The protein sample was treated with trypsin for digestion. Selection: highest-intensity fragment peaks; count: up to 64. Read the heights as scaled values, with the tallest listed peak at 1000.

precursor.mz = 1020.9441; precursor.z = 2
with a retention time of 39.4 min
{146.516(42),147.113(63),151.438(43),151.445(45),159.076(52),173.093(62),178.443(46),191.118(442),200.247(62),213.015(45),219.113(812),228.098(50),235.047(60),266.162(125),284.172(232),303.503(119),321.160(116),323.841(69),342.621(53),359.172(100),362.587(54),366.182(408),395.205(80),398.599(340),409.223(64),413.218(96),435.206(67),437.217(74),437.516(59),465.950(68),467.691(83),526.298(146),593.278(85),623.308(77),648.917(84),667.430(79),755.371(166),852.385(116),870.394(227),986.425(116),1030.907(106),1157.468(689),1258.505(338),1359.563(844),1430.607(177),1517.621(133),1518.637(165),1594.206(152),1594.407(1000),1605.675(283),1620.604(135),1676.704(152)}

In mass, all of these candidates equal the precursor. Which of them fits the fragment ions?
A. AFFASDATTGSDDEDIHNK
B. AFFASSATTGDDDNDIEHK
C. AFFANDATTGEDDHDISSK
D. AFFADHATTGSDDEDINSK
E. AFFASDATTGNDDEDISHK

Answer B: AFFASSATTGDDDNDIEHK.

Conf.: 0.99
Fragment annotation: {"y_1+": 147.11, "int. AS": 159.08, "int. AT": 173.09, "a_2+": 191.12, "b_2+": 219.11, "y_2-H2O+": 266.16, "y_2+": 284.17, "b_3+": 366.18, "y_3-H2O+": 395.21, "a_4+": 409.22, "y_3+": 413.22, "b_4+": 437.22, "y_4+": 526.30, "b_6-H2O+": 593.28, "y_5-H2O+": 623.31, "y_6+": 755.37, "y_7-H2O+": 852.39, "y_7+": 870.39, "y_10+": 1157.47, "y_11+": 1258.51, "y_12+": 1359.56, "y_13+": 1430.61, "y_14+": 1517.62, "y_14+ isotope": 1518.64}